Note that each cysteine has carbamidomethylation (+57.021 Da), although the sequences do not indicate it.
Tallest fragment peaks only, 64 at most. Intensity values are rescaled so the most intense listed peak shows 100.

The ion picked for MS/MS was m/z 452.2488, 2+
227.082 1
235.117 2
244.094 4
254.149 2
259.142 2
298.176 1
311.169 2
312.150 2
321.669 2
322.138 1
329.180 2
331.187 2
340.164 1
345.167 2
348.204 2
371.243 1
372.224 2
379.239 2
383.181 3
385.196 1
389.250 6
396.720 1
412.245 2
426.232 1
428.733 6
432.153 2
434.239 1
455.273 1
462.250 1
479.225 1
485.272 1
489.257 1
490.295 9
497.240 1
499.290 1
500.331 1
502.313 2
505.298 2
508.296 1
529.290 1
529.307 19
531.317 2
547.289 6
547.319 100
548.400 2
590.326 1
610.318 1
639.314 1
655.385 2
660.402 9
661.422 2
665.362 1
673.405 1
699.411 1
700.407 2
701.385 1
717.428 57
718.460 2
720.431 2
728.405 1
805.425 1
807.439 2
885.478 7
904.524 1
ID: GEGLGTLTR, about even; else GEGIGTLTR, about even
The sequence fits with Ile and with Leu.
Fragment assignments for the first candidate:
547.32,y5
717.43,y7
529.31,y5-H2O
660.40,y6
490.30,y4
389.25,y3
244.09,b3
372.22,y3-NH3
329.18,internal GLGT
259.14,y2-NH3
700.41,y7-NH3
610.32,b7-H2O
699.41,y7-H2O
371.24,y3-H2O
497.24,b6-H2O

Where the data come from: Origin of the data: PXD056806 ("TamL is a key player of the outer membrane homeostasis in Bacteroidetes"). The sample material stems from Flavobacterium johnsoniae. Protein cleavage by trypsin. Instrument = timsTOF Pro.